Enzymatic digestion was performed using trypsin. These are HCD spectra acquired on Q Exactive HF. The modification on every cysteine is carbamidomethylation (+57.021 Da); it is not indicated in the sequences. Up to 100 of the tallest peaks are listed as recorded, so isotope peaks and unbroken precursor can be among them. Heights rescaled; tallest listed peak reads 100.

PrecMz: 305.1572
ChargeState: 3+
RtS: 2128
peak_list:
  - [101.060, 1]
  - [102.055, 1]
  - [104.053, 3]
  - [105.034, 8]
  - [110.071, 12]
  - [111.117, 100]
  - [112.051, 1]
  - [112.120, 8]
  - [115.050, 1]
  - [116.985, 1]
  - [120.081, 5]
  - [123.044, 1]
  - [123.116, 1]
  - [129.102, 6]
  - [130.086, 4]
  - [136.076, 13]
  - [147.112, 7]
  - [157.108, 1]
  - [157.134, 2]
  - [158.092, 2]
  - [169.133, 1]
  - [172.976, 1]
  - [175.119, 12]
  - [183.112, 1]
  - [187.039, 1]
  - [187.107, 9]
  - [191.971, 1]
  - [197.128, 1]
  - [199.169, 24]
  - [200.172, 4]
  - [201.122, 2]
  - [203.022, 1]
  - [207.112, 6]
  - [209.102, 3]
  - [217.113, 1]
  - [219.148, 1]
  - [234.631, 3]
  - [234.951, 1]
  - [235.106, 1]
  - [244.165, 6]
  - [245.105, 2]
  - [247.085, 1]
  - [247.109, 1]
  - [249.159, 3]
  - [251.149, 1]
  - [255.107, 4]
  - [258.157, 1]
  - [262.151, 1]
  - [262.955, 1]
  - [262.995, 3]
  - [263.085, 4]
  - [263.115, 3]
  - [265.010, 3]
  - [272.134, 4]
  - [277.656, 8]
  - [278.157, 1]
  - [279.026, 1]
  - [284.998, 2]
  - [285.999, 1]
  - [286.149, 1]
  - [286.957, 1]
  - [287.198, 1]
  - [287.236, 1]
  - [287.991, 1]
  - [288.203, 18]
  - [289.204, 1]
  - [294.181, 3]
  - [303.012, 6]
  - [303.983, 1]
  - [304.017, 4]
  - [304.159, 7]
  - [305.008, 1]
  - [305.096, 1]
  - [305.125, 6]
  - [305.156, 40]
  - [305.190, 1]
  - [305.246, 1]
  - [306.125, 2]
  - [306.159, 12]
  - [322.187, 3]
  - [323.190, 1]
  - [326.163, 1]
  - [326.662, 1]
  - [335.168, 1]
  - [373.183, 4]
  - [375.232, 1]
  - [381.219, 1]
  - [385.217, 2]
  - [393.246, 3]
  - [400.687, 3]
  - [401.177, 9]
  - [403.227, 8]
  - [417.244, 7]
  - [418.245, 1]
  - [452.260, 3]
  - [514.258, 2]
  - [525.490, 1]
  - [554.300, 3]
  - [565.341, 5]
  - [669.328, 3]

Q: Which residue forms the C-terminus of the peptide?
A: R, that is, arginine.

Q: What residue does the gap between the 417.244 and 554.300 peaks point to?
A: The spacing of 137.056 matches histidine (H), whose residue mass is 137.059.

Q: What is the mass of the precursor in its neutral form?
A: 912.450 Da, obtained as 3 × (m/z − 1.00728).

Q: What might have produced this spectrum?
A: IMDHLER
Estimated probability: 0.98

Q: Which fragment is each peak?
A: imm. E (102.055), imm. M (104.053), imm. H (110.071), y1-H2O (157.108), y1-NH3 (158.092), y1 (175.119), y4^2 (277.656), y4^2 M+1 (278.157), y2-H2O (286.149), prec^3 (305.156), y5-H2O^2 (326.163), y5^2 (335.168), y6^2 (400.687), y3 (417.244), y3 M+1 (418.245), y4 (554.300), y5 (669.328)

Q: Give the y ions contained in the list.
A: y1, y3, y4, y5 and y6.

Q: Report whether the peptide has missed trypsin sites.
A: Zero missed sites.